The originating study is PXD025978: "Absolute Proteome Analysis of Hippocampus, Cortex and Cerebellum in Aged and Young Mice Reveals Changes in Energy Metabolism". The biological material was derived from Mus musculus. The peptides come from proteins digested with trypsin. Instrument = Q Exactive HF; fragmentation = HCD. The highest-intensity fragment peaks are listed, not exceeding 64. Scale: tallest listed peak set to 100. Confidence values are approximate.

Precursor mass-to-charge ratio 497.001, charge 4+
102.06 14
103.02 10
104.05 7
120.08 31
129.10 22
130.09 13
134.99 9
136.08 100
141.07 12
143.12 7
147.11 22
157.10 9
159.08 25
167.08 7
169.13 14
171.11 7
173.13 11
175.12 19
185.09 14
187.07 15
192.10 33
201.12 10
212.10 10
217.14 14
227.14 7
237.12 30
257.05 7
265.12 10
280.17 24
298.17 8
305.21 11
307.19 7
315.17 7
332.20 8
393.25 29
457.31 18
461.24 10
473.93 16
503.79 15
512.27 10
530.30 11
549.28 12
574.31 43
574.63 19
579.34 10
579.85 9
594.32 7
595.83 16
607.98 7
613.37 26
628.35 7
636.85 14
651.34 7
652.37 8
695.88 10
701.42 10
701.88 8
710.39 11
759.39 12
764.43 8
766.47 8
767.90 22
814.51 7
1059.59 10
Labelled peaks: 175.12 y1 +R, 457.31 y7++, 305.21 y7+++, 579.34 y9++ +ED, 636.85 y10++ +D, 710.39 y11++ +F, 473.93 y11+++, 767.90 y12++ +D, 512.27 y12+++, 607.98 y15+++ +TGE, 265.12 b2 +YT, 628.35 y10-NH3++, 701.88 y11-NH3++, 759.39 y12-NH3++, 237.12 a2, 102.06 immonium E, 120.08 immonium F, 136.08 immonium Y
Candidates:
  YTGEDFDEDLRTVLRR: near certain
PTMs: none
Formula: C85H133N25O30
Monoisotopic mass: 1983.9650 Da
Bond coverage: 8 of 15
Species: Mus musculus
Order not shown by the fragments: G3-E4, E8-D9, L10-R15